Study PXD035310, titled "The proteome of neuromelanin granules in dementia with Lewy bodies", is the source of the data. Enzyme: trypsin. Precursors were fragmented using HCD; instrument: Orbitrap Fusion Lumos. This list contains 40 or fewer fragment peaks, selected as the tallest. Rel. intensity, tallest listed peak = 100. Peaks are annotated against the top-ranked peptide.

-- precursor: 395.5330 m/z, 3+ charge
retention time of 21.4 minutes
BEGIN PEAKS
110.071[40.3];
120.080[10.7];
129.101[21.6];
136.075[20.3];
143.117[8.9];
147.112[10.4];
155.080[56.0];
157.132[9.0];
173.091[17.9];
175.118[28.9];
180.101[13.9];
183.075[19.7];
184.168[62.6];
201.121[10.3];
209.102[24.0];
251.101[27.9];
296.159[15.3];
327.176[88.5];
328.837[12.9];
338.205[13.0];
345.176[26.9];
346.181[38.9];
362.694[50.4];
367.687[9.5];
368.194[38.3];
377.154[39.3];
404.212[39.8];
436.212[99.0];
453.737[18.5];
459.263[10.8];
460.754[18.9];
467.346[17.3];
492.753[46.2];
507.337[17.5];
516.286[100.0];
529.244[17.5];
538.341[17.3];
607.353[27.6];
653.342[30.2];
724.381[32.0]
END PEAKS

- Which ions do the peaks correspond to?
  175.118	y1
346.181	y3
459.263	y4
516.286	y5
653.342	y6
327.176	y6²⁺
724.381	y7
362.694	y7²⁺
436.212	y8²⁺
492.753	y9²⁺
328.837	y9³⁺
404.212	y8-CH4SO²⁺
460.754	y9-CH4SO²⁺
183.075	b2-H2O
296.159	b3-H2O
173.091	a2
209.102	internal-AH
110.071	immonium H

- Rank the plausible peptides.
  {"EALM[Oxidation]AHGLGNR": "99%"}